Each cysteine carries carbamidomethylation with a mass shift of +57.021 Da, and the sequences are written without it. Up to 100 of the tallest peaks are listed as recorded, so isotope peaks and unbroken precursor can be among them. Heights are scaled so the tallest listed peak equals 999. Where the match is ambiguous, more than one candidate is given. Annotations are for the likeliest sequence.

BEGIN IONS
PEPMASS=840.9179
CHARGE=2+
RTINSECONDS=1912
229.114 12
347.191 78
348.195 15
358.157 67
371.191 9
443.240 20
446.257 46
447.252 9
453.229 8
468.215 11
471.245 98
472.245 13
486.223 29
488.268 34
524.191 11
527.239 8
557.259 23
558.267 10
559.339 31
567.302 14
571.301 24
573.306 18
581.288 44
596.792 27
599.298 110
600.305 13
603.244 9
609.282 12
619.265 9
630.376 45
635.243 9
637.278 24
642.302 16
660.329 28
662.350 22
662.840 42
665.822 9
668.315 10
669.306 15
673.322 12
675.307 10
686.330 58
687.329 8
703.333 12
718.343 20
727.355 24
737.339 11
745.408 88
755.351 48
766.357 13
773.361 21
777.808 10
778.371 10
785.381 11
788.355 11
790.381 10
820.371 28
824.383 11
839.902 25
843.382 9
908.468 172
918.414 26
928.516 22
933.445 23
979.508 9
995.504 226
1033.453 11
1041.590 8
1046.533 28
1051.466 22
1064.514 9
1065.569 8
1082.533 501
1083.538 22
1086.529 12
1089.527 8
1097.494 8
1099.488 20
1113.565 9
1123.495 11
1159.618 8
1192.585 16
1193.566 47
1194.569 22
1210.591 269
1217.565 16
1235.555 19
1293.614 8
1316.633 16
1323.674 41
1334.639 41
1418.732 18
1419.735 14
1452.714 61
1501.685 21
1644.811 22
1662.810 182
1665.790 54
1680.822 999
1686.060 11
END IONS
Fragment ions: y3 +AEK 347.19; y4 +V 446.26; y5 +L 559.34; y6 +A 630.38; y7 +D 745.41; y8 +Y 908.47; y9 +S 995.50; y10 +S 1082.53; y11 +Q 1210.59; y12 +L 1323.67; y12^2+ 662.35; y13 +E 1452.71; b2 +LD 229.11; b3 +E 358.16; b4 +L 471.25; b5 +Q 599.30; b6 +S 686.33; b7 +S 773.36; b9 +YD 1051.47; b11 +AL 1235.56; b12 +V 1334.64; y10-H2O 1064.51; y11-H2O 1192.59; y11-NH3 1193.57; y11-H2O^2+ 596.79; y13-NH3^2+ 718.34; b4-H2O 453.23; b5-H2O 581.29; b6-H2O 668.32; b6-NH3 669.31; b7-H2O 755.35; b8-H2O 918.41; b9-H2O 1033.45; b11-H2O 1217.57; b12-H2O 1316.63; p 1680.82; internal ELQ 371.19; y3 13C 348.20; b4 13C 472.25; b5 13C 600.31; b6 13C 687.33; y10 13C 1083.54; y11-NH3 13C 1194.57
Putative peptide: LDELQSSYDALVAEK
How sure: 99%
Mods: none; Error: -2.5 ppm; Explained intensity: 76%; Bond coverage: 11 of 14; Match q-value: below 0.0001; Protein match: Uncharacterized protein (PDIGIT_LOCUS4824, A0A9W4XNP3); Location: 909-923; Organism: Periconia digitata; Precursor neutral mass: 1679.821 Da

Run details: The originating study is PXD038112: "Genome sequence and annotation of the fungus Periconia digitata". This one is from Periconia digitata. Conditions of this sample: strain: Y3 (CNCM I-4278); material: mycelium. The peptides result from digestion with trypsin. Instrument for these spectra: timsTOF Pro.